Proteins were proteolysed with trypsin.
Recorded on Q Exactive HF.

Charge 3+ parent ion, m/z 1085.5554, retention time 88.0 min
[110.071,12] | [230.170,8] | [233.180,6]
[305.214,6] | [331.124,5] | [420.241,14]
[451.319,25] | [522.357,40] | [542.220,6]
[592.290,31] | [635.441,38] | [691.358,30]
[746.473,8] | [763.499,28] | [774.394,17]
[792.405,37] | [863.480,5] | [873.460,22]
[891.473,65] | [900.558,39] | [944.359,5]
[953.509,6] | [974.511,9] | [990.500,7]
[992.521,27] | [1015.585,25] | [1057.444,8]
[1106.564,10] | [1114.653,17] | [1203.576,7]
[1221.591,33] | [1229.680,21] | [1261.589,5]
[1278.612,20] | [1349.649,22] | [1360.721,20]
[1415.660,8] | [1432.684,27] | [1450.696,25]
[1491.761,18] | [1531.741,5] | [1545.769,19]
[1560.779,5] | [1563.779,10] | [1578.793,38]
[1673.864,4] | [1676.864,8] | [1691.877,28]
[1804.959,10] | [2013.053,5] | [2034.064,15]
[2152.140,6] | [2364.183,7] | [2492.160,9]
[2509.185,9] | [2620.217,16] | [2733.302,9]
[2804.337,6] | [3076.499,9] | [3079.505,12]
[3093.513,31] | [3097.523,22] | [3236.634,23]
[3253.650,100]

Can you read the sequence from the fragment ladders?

Precursor m/z = 1085.5554, charge = 3+, neutral mass = 3253.644 Da.

y ions in order from the C-terminus, measured from water plus a proton (19.018):
y1 451.319: +432.301 = K(+304.21)
y2 522.357: +71.038 = A
y3 635.441: +113.084 = L/I
y4 763.499: +128.058 = Q
y5 900.558: +137.059 = H
y6 1015.585: +115.027 = D
y7 1114.653: +99.068 = V
y8 1229.680: +115.027 = D
y9 1360.721: +131.041 = M
y10 1491.761: +131.040 = M
y11 1578.793: +87.032 = S
y12 1691.877: +113.084 = L/I
y13 1804.959: +113.082 = L/I
y? 2034.064: +229.105 = a gap that fits Q + T (order open)
y? 2364.183: +330.119 = a stretch of undetermined residues
Last y ion to whole peptide (MH+): 890.47 = a stretch of undetermined residues

The b series goes from the N-terminus, and its starting value is a proton (1.007):
b1 420.241: +419.234 = D with the terminal +304.21
b3 592.290: +172.049 = a gap that fits D + G (order open)
b4 691.358: +99.068 = V
b5 792.405: +101.047 = T
b6 891.473: +99.068 = V
b7 992.521: +101.048 = T
b8 1106.564: +114.043 = N
b9 1221.591: +115.027 = D
b10 1278.612: +57.021 = G
b11 1349.649: +71.037 = A
b12 1450.696: +101.047 = T
b13 1563.779: +113.083 = L/I
b14 1676.864: +113.085 = L/I
b? 2492.160: +815.296 = a stretch of undetermined residues
b? 2620.217: +128.057 = Q
b? 2733.302: +113.085 = L/I
b? 2804.337: +71.035 = A
MH+ less water exceeds the last b ion by 432.30, corresponding to K(+304.21)

What the steps support is (+304.21)-D[172.049]VTVTNDGATLLSMMDVDHQLAK(+304.21); they leave the rest open. L is written for L/I.

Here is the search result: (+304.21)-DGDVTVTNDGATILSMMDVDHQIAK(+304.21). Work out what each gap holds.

GD accounts for the 172.049 gap (calc. 172.048).
Peptide mass: 3253.646 Da (calculated).

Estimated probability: 0.99
Assignments: y1 (451.319); y2 (522.357); y3 (635.441); y4 (763.499); y5 (900.558); y6 (1015.585); y7 (1114.653); y8 (1229.680); y9 (1360.721); y10 (1491.761); y11 (1578.793); y12 (1691.877); y13 (1804.959); y14++ (953.509); y16 (2034.064); y19 (2364.183); b1 (420.241); b3 (592.290); b4 (691.358); b5 (792.405); b6 (891.473); b7 (992.521); b8 (1106.564); b9 (1221.591); b10 (1278.612); b11 (1349.649); b12 (1450.696); b13 (1563.779); b14 (1676.864); b21 (2492.160); b22 (2620.217); b23 (2733.302); b24 (2804.337); y4-NH3 (746.473); y11-H2O (1560.779); y12-H2O (1673.864); b5-H2O (774.394); b6-H2O (873.460); b7-H2O (974.511); b9-H2O (1203.576); b10-NH3 (1261.589); b12-H2O (1432.684); b13-H2O (1545.769); a6 (863.480); internal-TND (331.124); immonium H (110.071); intact tag (305.214)